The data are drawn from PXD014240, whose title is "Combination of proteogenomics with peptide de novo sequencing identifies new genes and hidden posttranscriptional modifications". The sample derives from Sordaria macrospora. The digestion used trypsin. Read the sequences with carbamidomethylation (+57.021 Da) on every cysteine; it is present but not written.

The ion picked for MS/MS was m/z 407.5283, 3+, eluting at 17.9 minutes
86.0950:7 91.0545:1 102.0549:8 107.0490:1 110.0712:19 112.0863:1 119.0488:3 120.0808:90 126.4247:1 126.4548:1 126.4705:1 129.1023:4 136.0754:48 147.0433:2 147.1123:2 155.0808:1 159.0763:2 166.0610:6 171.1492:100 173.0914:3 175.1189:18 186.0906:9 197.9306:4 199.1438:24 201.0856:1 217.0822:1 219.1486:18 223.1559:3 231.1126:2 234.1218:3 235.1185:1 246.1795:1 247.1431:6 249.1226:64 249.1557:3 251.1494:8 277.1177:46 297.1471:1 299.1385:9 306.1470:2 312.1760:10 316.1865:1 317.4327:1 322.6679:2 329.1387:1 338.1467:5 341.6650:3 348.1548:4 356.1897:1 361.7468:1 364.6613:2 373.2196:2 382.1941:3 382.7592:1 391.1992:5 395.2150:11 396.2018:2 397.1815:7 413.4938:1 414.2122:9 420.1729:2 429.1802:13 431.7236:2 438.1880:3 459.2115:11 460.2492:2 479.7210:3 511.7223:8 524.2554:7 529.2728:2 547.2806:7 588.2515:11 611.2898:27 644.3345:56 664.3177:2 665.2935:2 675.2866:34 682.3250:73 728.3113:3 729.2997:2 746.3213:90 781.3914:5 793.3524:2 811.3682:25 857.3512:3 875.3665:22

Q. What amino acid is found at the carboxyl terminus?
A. R = arginine.

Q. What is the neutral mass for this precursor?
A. 1219.563 Da, i.e. (m/z − 1.00728) × 3.

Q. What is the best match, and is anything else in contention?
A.
#1 VVFEASEM[Oxidation]HR, 0.99

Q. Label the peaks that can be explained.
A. 102.0549 imm E, 110.0712 imm H, 112.0863 imm R-NH3, 120.0808 imm F, 159.0763 internal-AS, 171.1492 a2, 173.0914 internal-EA-CO, 175.1189 y1, 199.1438 b2, 201.0856 internal-EA, 217.0822 internal-SE, 219.1486 internal-VF-CO, 247.1431 internal-VF, 249.1226 internal-FE-CO, 277.1177 internal-FE, 306.1470 y5-CH4SO 2+, 312.1760 y2, 329.1387 y5-H2O 2+, 338.1467 y5 2+, 348.1548 internal-FEA, 364.6613 y6-H2O 2+, 395.2150 y3-CH4SO, 429.1802 y7-H2O 2+, 438.1880 y7 2+, 459.2115 y3, 479.7210 y8-CH4SO 2+, 511.7223 y8 2+, 524.2554 y4-CH4SO, 588.2515 y4, 611.2898 y5-CH4SO, 675.2866 y5, 682.3250 y6-CH4SO, 728.3113 y6-H2O, 729.2997 y6-NH3, 746.3213 y6, 811.3682 y7-CH4SO, 857.3512 y7-H2O, 875.3665 y7

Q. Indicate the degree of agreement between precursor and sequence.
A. Error in ppm: -2.0 (calculated m/z 407.5291).